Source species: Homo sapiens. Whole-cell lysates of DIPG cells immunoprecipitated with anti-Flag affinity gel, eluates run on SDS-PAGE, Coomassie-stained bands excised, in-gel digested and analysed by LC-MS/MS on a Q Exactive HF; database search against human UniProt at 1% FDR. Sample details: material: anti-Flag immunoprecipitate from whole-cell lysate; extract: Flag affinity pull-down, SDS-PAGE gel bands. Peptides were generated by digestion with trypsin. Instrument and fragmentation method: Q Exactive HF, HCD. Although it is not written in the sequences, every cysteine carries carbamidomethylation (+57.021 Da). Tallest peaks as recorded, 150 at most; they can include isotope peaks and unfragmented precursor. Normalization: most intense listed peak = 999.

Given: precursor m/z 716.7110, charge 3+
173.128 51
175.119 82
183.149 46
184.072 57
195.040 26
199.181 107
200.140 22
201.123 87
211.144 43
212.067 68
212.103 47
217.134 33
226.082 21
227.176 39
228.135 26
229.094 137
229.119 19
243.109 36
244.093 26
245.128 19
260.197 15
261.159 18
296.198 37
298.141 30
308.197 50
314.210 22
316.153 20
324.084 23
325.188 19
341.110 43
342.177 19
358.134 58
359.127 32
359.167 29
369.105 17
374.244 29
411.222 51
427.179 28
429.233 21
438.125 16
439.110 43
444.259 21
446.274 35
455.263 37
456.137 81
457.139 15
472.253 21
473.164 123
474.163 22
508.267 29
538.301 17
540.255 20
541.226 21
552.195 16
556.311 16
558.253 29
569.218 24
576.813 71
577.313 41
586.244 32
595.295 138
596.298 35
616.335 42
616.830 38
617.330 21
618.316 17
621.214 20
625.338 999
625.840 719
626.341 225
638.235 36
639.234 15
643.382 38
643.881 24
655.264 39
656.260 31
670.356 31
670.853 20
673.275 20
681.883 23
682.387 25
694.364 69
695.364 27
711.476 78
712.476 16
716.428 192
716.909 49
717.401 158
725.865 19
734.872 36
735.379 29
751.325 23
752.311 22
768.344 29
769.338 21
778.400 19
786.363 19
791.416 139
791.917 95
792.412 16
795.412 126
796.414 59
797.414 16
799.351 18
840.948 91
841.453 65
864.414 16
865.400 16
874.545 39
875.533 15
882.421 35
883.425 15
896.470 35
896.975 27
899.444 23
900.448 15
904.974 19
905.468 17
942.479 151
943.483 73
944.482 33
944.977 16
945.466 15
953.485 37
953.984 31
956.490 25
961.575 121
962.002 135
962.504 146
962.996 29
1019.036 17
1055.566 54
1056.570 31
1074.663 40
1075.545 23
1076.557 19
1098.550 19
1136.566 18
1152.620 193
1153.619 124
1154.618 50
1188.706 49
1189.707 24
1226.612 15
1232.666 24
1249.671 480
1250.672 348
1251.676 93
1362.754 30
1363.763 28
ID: NNEDISIIPPLFTVSVD(-h2o)HR, 80%; or NNEDISIIPPLFTVS(-h2o)VDHR, 5%
The doubt is over which residue is modified.
Protein: Translocon-associated protein subunit delta (SSR4, P51571)
Location: 121-139
Peak annotations, assuming the first:
int(IS-CO): 173.128
y1: 175.119
int(IP-CO): 183.149
int(II-CO): 199.181
int(IS): 201.123
int(IP): 211.144
b2-NH3: 212.067
int(NE-H2O): 226.082
int(II): 227.176
b2: 229.094
int(DI): 229.119
int(NE): 244.093
int(LF): 261.159
int(ISI-H2O): 296.198
int(DIS-H2O): 298.141
int(IPP): 308.197
int(ISI): 314.210
int(DIS): 316.153
b3-NH3: 341.110
b3: 358.134
int(DISI): 429.233
int(PPLF): 455.263
b4-NH3: 456.137
b4-NH3 13C: 457.139
b4: 473.164
b4 13C: 474.163
y4: 508.267
int(PPLFT): 556.311
a5: 558.253
b5-NH3: 569.218
y10++: 576.813
y10++ 13C: 577.313
b5: 586.244
y5: 595.295
y5 13C: 596.298
y11-H2O++: 616.335
y11++: 625.338
y11++ 13C: 625.840
y11++ 13C2: 626.341
b6-H2O: 655.264
b6: 673.275
y12++: 681.883
y12++ 13C: 682.387
y6: 694.364
y6 13C: 695.364
b7: 786.363
y7: 795.412
y7 13C: 796.414
y7 13C2: 797.414
b8-NH3: 882.421
b8-NH3 13C: 883.425
b8: 899.444
b8 13C: 900.448
y8: 942.479
y8 13C: 943.483
y8 13C2: 944.482
y9: 1055.566
y9 13C: 1056.570
b10-H2O: 1075.545
b10-H2O 13C: 1076.557
y10: 1152.620
y10 13C: 1153.619
y10 13C2: 1154.618
y11: 1249.671
y11 13C: 1250.672
y11 13C2: 1251.676
y12: 1362.754
y12 13C: 1363.763